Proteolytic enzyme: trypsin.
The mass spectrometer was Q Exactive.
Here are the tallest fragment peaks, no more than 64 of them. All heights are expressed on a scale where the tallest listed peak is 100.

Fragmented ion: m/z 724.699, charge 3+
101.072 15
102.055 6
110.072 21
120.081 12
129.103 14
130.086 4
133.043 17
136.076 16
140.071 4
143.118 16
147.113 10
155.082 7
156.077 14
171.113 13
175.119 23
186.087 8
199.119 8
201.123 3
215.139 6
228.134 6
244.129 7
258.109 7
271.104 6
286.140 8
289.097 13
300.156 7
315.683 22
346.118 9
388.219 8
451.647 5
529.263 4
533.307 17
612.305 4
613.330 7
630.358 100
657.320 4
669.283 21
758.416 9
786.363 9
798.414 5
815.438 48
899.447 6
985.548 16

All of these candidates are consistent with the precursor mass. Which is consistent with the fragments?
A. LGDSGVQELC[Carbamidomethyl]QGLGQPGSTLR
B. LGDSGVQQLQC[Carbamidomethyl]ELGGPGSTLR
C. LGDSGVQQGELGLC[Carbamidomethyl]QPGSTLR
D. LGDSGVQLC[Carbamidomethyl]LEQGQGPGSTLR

LGDSGVQELC[Carbamidomethyl]QGLGQPGSTLR, option A. b and y ions with a match: 13 for A, 8 for B, 9 for C and 9 for D.

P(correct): 0.99
Annotated peaks: 101.072 imm Q, 102.055 imm E, 133.043 imm C(cam), 143.118 a2, 155.082 int(PG), 171.113 b2, 175.119 y1, 186.087 int(QG), 215.139 int(TL), 228.134 int(VQ), 244.129 int(SGV), 258.109 int(QE), 286.140 b3, 289.097 int(C[Carbamidomethyl]Q), 315.683 y6^2, 346.118 int(C[Carbamidomethyl]QG), 529.263 b6, 533.307 y5, 613.330 y6-17, 630.358 y6, 657.320 b7, 758.416 y7, 786.363 b8, 798.414 y8-17, 815.438 y8, 899.447 b9, 985.548 y10